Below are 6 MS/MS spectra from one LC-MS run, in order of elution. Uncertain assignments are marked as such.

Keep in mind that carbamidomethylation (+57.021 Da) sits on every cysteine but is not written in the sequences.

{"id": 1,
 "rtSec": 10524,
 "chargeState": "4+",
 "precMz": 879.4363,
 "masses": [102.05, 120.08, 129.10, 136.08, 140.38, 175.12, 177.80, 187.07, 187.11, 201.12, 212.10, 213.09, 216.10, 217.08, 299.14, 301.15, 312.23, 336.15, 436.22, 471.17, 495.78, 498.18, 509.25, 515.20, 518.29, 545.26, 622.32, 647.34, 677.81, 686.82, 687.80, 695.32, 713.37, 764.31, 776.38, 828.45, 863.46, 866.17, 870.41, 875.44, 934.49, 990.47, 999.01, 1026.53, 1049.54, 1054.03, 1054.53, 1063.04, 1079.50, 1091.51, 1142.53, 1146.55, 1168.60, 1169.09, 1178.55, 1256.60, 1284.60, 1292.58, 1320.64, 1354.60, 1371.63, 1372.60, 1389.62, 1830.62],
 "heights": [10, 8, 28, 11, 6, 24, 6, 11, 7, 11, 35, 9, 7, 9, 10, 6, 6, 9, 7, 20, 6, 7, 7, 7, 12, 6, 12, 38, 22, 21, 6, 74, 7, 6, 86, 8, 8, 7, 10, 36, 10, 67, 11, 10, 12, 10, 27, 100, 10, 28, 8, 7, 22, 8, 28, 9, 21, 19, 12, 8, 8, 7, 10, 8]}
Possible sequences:
1. EGLNSVIKPTQYKPVPDEEPNSTDVEETLER picked at isotope +1, possible
2. EGLN[Deamidated]SVIKPTQYKPVPDEEPNSTDVEETLER, unlikely
3. EGLNSVIKPTQ[Deamidated]YKPVPDEEPNSTDVEETLER, unlikely
Protein: Tropomodulin-1 (TMOD1, P28289)
Matched peaks, taking the likeliest candidate: a(1) at 102.05; immonium Y at 136.08; y(1) at 175.12; b(2) at 187.07; SV internal at 187.11; PN internal at 212.10; PD internal at 213.09; TD internal at 217.08; PNS internal at 299.14; NSV internal at 301.15; PDEE internal at 471.17; PNSTD internal at 515.20; y(4) at 518.29; y(5) at 647.34; y(12)-NH3²⁺ at 686.82; y(12)²⁺ at 695.32; y(6) at 776.38; y(7) at 875.44; y(8) at 990.47; b(19)-H2O²⁺ at 1054.03; b(19)-NH3²⁺ at 1054.53; b(19)²⁺ at 1063.04; y(9) at 1091.51; b(21)²⁺ at 1168.60; y(10) at 1178.55; y(11) at 1292.58; y(12)-H2O at 1371.63; y(12)-NH3 at 1372.60

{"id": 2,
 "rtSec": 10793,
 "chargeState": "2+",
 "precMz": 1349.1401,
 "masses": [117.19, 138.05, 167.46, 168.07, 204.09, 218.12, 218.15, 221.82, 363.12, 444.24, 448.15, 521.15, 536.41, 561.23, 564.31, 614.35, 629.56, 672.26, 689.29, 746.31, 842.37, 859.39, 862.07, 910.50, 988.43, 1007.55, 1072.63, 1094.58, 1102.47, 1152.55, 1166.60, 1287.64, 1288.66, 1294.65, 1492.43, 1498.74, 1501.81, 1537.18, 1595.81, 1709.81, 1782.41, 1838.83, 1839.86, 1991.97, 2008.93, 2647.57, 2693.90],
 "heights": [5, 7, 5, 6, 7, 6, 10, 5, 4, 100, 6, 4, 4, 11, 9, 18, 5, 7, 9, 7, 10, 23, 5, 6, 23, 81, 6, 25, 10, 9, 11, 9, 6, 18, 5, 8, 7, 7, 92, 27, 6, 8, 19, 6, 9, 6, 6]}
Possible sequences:
1. MDSNIQGIENPGFEASPPAQGIPEAK, confident
Protein: V-type immunoglobulin domain-containing suppressor of T-cell activation (VSIR, Q9H7M9)
Matched peaks: y(2) at 218.15; y(4) at 444.24; b(4) at 448.15; b(5) at 561.23; PPAQGI internal at 564.31; y(6) at 614.35; b(6)-NH3 at 672.26; b(6) at 689.29; b(7) at 746.31; b(8)-NH3 at 842.37; b(8) at 859.39; y(9) at 910.50; b(9) at 988.43; y(10) at 1007.55; y(11) at 1094.58; b(10) at 1102.47; y(13) at 1294.65; y(15) at 1498.74; y(16) at 1595.81; y(17) at 1709.81; y(20)-NH3 at 1991.97

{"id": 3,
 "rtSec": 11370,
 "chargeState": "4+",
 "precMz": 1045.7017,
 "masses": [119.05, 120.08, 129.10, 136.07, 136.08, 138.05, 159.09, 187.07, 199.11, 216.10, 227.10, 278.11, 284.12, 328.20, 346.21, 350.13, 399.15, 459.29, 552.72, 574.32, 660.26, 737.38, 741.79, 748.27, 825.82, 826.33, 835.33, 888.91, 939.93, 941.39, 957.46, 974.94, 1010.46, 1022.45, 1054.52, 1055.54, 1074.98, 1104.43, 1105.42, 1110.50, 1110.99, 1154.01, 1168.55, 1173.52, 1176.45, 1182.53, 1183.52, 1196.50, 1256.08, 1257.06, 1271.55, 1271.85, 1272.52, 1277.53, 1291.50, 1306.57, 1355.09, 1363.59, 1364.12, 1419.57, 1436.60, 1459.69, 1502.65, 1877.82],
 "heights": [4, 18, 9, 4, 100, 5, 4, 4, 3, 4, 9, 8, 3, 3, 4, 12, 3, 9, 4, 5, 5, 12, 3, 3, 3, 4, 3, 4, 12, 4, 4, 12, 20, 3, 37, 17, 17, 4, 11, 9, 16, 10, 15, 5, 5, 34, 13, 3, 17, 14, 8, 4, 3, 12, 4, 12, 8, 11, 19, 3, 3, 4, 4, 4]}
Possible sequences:
1. ADYPEGDGNWANYNTFGSAEAATSDDYKNPGYYDIQAK picked at isotope +1, likely
2. ADYPEGDGNWAN[Deamidated]YNTFGSAEAATSDDYKNPGYYDIQAK, unlikely
The extra dalton could be deamidation or an isotope peak.
Protein: Intelectin-2 (ITLN2, Q8WWU7)
Matched peaks, taking the likeliest candidate: immonium F at 120.08; y(1)-H2O at 129.10; immonium Y at 136.08; immonium W at 159.09; b(2) at 187.07; PE-CO internal at 199.11; NT internal at 216.10; PE internal at 227.10; NY internal at 278.11; PEG internal at 284.12; y(3)-H2O at 328.20; y(3) at 346.21; b(3) at 350.13; PEGD internal at 399.15; y(4) at 459.29; y(5) at 574.32; y(6) at 737.38; b(7) at 748.27; y(15)²⁺ at 888.91; y(8) at 957.46; y(17)²⁺ at 974.94; y(18)²⁺ at 1010.46; y(9) at 1054.52; y(19)²⁺ at 1074.98; b(10) at 1105.42; y(20)²⁺ at 1110.50; y(20)²⁺+i at 1110.99; y(21)²⁺ at 1154.01; y(10) at 1168.55; y(22)-H2O²⁺ at 1173.52; b(11) at 1176.45; y(22)²⁺ at 1182.53; y(23)²⁺ at 1256.08; y(24)²⁺ at 1306.57; y(25)-NH3²⁺ at 1355.09; y(25)²⁺ at 1363.59; y(26)-NH3²⁺ at 1436.60; y(12) at 1459.69; y(16) at 1877.82

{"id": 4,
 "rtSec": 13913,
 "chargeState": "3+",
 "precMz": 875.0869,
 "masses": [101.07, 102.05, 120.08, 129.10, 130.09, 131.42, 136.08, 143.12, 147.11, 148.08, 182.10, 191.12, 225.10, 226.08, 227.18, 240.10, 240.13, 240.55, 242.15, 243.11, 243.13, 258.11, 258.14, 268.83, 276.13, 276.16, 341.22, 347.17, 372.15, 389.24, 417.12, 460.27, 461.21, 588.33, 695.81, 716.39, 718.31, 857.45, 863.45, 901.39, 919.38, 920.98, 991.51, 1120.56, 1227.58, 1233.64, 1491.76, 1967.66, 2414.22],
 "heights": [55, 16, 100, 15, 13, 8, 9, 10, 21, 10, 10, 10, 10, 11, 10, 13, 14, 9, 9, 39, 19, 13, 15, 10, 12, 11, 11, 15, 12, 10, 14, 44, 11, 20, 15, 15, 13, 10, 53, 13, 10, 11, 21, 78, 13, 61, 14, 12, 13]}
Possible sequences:
1. AFQNQENSVNQEIEQFQQAIEK picked at isotope +1, probable
Protein: Structural maintenance of chromosomes protein 6 (SMC6, Q96SB8)
Matched peaks: immonium Q at 101.07; immonium E at 102.05; immonium F at 120.08; y(1)-H2O at 129.10; y(1)-NH3 at 130.09; y(1) at 147.11; a(2) at 191.12; QE-H2O internal at 240.10; QN internal at 243.11; EI internal at 243.13; QE internal at 258.11; y(2)-H2O at 258.14; FQ internal at 276.13; y(2) at 276.16; b(3) at 347.17; NQE internal at 372.15; y(3) at 389.24; y(4) at 460.27; b(4) at 461.21; y(5) at 588.33; y(6) at 716.39; b(6) at 718.31; y(7) at 863.45; b(8)-H2O at 901.39; b(8) at 919.38; y(8) at 991.51; y(9) at 1120.56; y(10) at 1233.64

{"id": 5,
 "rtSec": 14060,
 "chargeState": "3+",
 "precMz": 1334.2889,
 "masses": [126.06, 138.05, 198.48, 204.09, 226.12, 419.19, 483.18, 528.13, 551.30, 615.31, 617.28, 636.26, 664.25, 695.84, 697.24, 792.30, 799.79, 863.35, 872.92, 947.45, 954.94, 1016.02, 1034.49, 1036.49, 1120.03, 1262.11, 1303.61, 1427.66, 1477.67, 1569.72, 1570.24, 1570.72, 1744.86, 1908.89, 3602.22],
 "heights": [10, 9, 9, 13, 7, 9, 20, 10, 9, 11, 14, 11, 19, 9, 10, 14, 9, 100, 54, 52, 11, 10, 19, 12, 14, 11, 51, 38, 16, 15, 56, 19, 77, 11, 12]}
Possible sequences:
1. [Gln->pyro-Glu]-QSSASGYQAPSTPSFPVSPAYYPGLSSPATSPSPDSAAFR, probable
Protein: Tensin-1 (TNS1, Q9HBL0)
Matched peaks: SPAY internal at 419.19; b(6)-H2O at 483.18; y(5) at 551.30; PSFPVS internal at 615.31; a(7) at 636.26; b(7) at 664.25; y(14)²⁺ at 695.84; b(8) at 792.30; b(9) at 863.35; y(18)²⁺ at 872.92; y(9) at 947.45; y(10) at 1034.49; y(22)²⁺ at 1120.03; y(13) at 1303.61; y(15) at 1477.67; y(31)²⁺ at 1569.72; y(18) at 1744.86

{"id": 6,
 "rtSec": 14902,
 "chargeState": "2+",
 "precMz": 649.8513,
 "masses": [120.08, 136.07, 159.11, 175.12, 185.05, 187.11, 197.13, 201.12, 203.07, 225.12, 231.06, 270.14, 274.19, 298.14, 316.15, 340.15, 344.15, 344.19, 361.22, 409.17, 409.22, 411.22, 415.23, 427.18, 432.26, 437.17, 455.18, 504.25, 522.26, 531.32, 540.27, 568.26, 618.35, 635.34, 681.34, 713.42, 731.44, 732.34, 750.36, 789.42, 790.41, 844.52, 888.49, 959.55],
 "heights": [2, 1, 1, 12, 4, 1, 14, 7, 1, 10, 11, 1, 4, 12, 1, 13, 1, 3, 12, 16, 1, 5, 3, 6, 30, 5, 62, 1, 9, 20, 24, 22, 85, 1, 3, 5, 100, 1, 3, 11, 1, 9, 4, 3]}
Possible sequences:
1. [Gln->pyro-Glu]-QIDDILSVASVR, confident
Protein: Aldo-keto reductase family 1 member A1 (AKR1A1, P14550)
Matched peaks: SV-CO internal at 159.11; y(1) at 175.12; SV internal at 187.11; a(2) at 197.13; LS internal at 201.12; DD-CO internal at 203.07; b(2) at 225.12; DD internal at 231.06; y(2) at 274.19; b(3) at 340.15; IDD internal at 344.15; y(3)-NH3 at 344.19; y(3) at 361.22; y(4)-NH3 at 415.23; a(4) at 427.18; y(4) at 432.26; b(4)-H2O at 437.17; b(4) at 455.18; y(5) at 531.32; a(5) at 540.27; b(5) at 568.26; y(6) at 618.35; b(6) at 681.34; y(7)-H2O at 713.42; y(7) at 731.44; b(7)-H2O at 750.36; y(8) at 844.52; y(9) at 959.55

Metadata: Species of origin: Homo sapiens. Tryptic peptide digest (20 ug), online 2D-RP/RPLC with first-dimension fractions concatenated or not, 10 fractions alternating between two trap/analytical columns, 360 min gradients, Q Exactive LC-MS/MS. Conditions of this sample: fraction: 02. The protease here was trypsin. Method used for fragmentation: HCD.